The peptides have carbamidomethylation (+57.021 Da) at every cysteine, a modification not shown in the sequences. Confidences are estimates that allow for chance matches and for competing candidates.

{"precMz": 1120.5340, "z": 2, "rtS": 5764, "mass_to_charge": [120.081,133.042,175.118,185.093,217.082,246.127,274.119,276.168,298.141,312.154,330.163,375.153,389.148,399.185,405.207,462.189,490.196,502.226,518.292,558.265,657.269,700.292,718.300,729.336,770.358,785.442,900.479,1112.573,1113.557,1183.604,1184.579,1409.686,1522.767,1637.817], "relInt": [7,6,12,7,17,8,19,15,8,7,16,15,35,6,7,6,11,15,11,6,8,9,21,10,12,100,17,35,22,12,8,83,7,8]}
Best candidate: SELCLDLPEAPDDPAVLETR (99%)
PTMs: only the fixed ones | Chemical formula: C95H154N24O36S | Calculated monoisotopic mass: 2239.0678 Da | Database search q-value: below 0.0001 | Precursor neutral mass: 2239.053 Da | Order taken from the database: S1-E2, P8-E9, P11-D12, P14-V16
Annotation:
y1+: 175.118
y2+: 276.168
y3+: 405.207
y4+: 518.292
y7+: 785.442
y8+: 900.479
y10+: 1112.573
y11+: 1183.604
y13+: 1409.686
y14+: 1522.767
y15+: 1637.817
b2+: 217.082
b3+: 330.163
b4+: 490.196
b6+: 718.300
b3-H2O+: 312.154
b6-H2O+: 700.292
internal LC-CO: 246.127
internal LC: 274.119
internal PEA: 298.141
internal CLD: 389.148
Imm-C(cam): 133.042

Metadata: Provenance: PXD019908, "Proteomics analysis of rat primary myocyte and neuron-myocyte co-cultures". The sample was sourced from Rattus norvegicus. The digesting enzyme was trypsin. Recorded on Q Exactive.